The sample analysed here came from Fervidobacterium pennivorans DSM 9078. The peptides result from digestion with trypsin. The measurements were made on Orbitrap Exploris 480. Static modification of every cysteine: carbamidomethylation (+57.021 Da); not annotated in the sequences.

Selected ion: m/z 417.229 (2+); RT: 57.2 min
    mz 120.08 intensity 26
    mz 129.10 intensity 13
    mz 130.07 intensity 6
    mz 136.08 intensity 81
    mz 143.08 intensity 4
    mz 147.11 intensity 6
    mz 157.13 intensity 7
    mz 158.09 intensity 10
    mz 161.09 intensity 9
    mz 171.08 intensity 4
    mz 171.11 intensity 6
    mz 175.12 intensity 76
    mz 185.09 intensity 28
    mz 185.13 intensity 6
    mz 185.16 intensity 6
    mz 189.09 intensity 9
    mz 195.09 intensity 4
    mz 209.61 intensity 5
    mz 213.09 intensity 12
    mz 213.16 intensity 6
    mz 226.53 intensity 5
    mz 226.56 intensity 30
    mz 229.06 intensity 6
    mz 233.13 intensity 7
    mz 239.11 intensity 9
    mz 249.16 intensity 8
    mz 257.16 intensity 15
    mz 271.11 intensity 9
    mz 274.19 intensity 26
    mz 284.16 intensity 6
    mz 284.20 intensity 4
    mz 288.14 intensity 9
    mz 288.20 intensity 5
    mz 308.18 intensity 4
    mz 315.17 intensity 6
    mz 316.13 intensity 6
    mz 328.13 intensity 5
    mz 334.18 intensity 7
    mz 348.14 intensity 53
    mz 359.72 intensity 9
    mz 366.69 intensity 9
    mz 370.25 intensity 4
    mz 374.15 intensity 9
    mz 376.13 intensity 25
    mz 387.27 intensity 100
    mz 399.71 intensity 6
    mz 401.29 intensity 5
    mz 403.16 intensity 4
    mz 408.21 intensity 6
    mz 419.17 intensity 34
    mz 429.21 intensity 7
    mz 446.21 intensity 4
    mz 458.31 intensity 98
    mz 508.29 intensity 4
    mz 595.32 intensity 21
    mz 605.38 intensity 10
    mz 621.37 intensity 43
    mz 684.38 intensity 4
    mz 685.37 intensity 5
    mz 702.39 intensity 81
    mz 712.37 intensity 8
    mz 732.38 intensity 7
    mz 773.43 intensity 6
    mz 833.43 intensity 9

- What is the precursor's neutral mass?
  Subtract 1.00728 from the m/z and multiply the result by 2: 832.443 Da.

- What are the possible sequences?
  DPYGLLR
Probability: 0.99

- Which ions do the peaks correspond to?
  Imm-Y 136.08
y1-NH3 158.09
y1 175.12
a2 185.09
b2 213.09
int(GLL) 284.20
y2 288.20
y6++ 359.72
y3 401.29
y4 458.31
y5 621.37

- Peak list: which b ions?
  b2.

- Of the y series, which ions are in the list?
  y1, y2, y3, y4, y5 and y6.

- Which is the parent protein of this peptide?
  Transcriptional regulator with HTH domain and aminotransferase domain (Ferpe_0343, H9UAE1), residues 214 to 220.